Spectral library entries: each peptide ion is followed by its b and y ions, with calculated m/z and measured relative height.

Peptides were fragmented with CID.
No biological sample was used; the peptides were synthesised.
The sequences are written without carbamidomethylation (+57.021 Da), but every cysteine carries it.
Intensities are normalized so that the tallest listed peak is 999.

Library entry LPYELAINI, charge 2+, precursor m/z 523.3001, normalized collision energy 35
211.144:51 b(2); 246.145:538 y(2); 359.229:154 y(3); 374.207:51 b(3); 430.266:154 y(4); 503.250:51 b(4); 543.350:26 y(5); 616.334:205 b(5); 672.393:51 y(6); 687.371:487 b(6)
800.455:999 b(7); 835.456:77 y(7); 914.498:819 b(8); 932.509:26 y(8)

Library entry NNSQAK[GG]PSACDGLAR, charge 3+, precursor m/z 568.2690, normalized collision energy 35
229.093:80 b(2); 246.156:10 y(2); 316.125:30 b(3); 346.163:40 y(6)²⁺; 379.183:20 b(6)²⁺; 381.682:20 y(7)²⁺; 416.262:60 y(4); 425.198:20 y(8)²⁺; 427.709:30 b(7)²⁺; 444.184:40 b(4)
471.225:20 b(8)²⁺; 473.724:999 y(9)²⁺; 506.744:30 b(9)²⁺; 515.221:100 b(5); 531.289:100 y(5); 586.759:20 b(10)²⁺; 594.793:240 y(10)²⁺; 630.312:190 y(11)²⁺; 644.273:20 b(11)²⁺; 691.319:100 y(6)
694.341:150 y(12)²⁺; 729.326:90 b(13)²⁺; 737.857:360 y(13)²⁺; 757.359:200 b(6); 762.356:40 y(7); 794.878:30 y(14)²⁺; 849.388:30 y(8); 946.441:190 y(9)

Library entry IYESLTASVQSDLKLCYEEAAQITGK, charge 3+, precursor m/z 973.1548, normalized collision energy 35
305.182:30 y(3); 406.197:30 b(3); 418.266:50 y(4); 493.229:30 b(4); 546.325:60 y(5); 606.313:50 b(5); 617.362:100 y(6); 635.293:20 y(11)²⁺; 688.399:120 y(7); 691.835:20 y(12)²⁺
707.361:30 b(6); 755.882:130 y(13)²⁺; 768.401:30 b(14)²⁺; 778.398:60 b(7); 812.424:100 y(14)²⁺; 817.441:130 y(8); 824.943:110 b(15)²⁺; 865.430:20 b(8); 869.938:120 y(15)²⁺; 904.959:30 b(16)²⁺
913.454:200 y(16)²⁺; 946.484:240 y(9); 964.499:50 b(9); 986.490:20 b(17)²⁺; 1027.017:230 y(18)²⁺; 1051.012:20 b(18)²⁺; 1070.533:599 y(19)²⁺; 1092.557:40 b(10); 1106.052:490 y(20)²⁺; 1109.547:190 y(10)
1115.533:80 b(19)²⁺; 1151.051:110 b(20)²⁺; 1156.576:999 y(21)²⁺; 1179.589:20 b(11); 1186.570:90 b(21)²⁺; 1213.118:160 y(22)²⁺; 1250.599:120 b(22)²⁺; 1256.634:330 y(23)²⁺; 1269.578:110 y(11); 1294.616:30 b(12)
1307.141:170 b(23)²⁺; 1321.155:460 y(24)²⁺; 1357.665:230 b(24)²⁺; 1382.662:50 y(12); 1386.176:10 b(25)²⁺; 1402.687:50 y(25)²⁺; 1407.700:40 b(13); 1535.795:30 b(14); 1648.879:20 b(15)

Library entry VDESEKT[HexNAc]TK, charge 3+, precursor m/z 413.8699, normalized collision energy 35
147.113:20 y(1); 215.103:160 b(2); 248.160:20 y(2); 340.695:30 y(4)²⁺; 344.145:20 b(3); 344.661:20 b(6)²⁺; 405.216:110 y(5)²⁺; 448.732:60 y(6)²⁺; 496.725:10 b(7)²⁺; 513.253:619 y(7)²⁺
547.248:20 b(8)²⁺; 560.220:10 b(5); 570.767:999 y(8)²⁺; 680.383:10 y(4)

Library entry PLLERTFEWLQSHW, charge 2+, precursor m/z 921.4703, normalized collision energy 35
324.228:70 b(3); 342.156:190 y(2); 429.188:190 y(3); 453.271:30 b(4); 493.769:30 b(8)²⁺; 557.247:100 y(4); 586.809:100 b(9)²⁺; 609.372:80 b(5); 643.351:60 b(10)²⁺; 670.331:270 y(5)
695.339:50 y(10)²⁺; 707.380:120 b(11)²⁺; 710.420:60 b(6); 750.896:70 b(12)²⁺; 759.860:20 y(11)²⁺; 816.402:150 y(12)²⁺; 819.425:999 b(13)²⁺; 856.410:430 y(6); 857.488:410 b(7); 872.944:30 y(13)²⁺
985.453:100 y(7); 986.531:769 b(8); 1132.521:50 y(8); 1172.610:500 b(9); 1233.569:70 y(9); 1285.694:599 b(10); 1389.670:70 y(10); 1413.753:769 b(11); 1500.785:420 b(12); 1518.712:30 y(11)
1631.797:10 y(12); 1637.844:10 b(13)

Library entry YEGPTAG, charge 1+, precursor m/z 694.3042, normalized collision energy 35
248.124:10 y(3); 345.177:90 y(4); 350.135:20 b(3); 402.198:330 y(5); 447.187:10 b(4); 531.241:20 y(6); 548.235:70 b(5); 619.272:999 b(6)

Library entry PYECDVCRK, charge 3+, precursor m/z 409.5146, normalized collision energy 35
147.113:10 y(1); 232.126:40 y(3)²⁺; 261.123:70 b(2); 281.660:999 y(4)²⁺; 303.214:30 y(2); 339.174:10 y(5)²⁺; 390.166:60 b(3); 419.189:130 y(6)²⁺; 463.245:270 y(3); 483.710:539 y(7)²⁺
540.716:40 b(8)²⁺; 550.197:140 b(4); 562.313:50 y(4); 565.242:789 y(8)²⁺; 665.224:360 b(5); 677.340:20 y(5); 837.371:20 y(6)

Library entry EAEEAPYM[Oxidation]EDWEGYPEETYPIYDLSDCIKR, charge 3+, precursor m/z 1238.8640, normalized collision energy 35
530.209:54 b(5); 576.329:71 y(4); 585.285:54 y(9)²⁺; 690.353:392 y(11)²⁺; 691.356:125 y(5); 771.885:125 y(12)²⁺; 778.388:54 y(6); 822.409:89 y(13)²⁺; 886.930:71 y(14)²⁺; 891.472:89 y(7)
999.977:999 y(16)²⁺; 1006.499:71 y(8); 1081.509:71 y(17)²⁺; 1110.020:107 y(18)²⁺; 1169.562:107 y(9); 1174.541:107 y(19)²⁺; 1181.430:18 b(10); 1267.581:125 y(20)²⁺; 1325.094:54 y(21)²⁺; 1367.510:18 b(11)
1379.699:107 y(11); 1389.616:89 y(22)²⁺; 1463.133:54 y(23)²⁺; 1496.552:36 b(12); 1544.665:36 y(24)²⁺; 1553.574:18 b(13); 1628.710:161 y(26)²⁺; 1716.637:107 b(14)

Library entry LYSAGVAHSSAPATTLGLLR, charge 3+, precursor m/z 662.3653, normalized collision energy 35
277.155:100 b(2); 288.203:50 y(2); 364.187:20 b(3); 401.287:110 y(3); 458.309:699 y(4); 471.293:869 y(9)²⁺; 487.241:20 b(10)²⁺; 506.811:70 y(10)²⁺; 522.759:180 b(11)²⁺; 571.393:250 y(5)
591.314:50 b(6); 593.843:10 y(12)²⁺; 606.804:190 b(13)²⁺; 672.440:160 y(6); 697.891:90 y(14)²⁺; 707.852:140 b(15)²⁺; 747.425:50 y(15)²⁺; 764.394:230 b(16)²⁺; 773.488:180 y(7); 775.936:230 y(16)²⁺
792.904:120 b(17)²⁺; 811.455:70 y(17)²⁺; 844.525:50 y(8); 849.446:100 b(18)²⁺; 854.971:999 y(18)²⁺; 886.442:10 b(9); 905.989:60 b(19)²⁺; 936.502:60 y(19)²⁺; 941.578:300 y(9); 973.474:50 b(10)
1012.615:20 y(10); 1044.511:509 b(11); 1212.601:20 b(13)

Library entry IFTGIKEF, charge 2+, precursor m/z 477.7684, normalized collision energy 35
166.086:290 y(1); 261.160:260 b(2); 268.658:40 y(4)²⁺; 295.129:879 y(2); 330.708:999 b(6)²⁺; 347.692:50 y(6)²⁺; 362.207:90 b(3); 395.229:240 b(7)²⁺; 419.229:70 b(4); 421.226:40 y(7)²⁺
423.224:70 y(3); 532.313:60 b(5); 536.308:40 y(4); 593.329:140 y(5); 660.408:40 b(6); 694.377:669 y(6); 789.451:160 b(7); 841.445:40 y(7)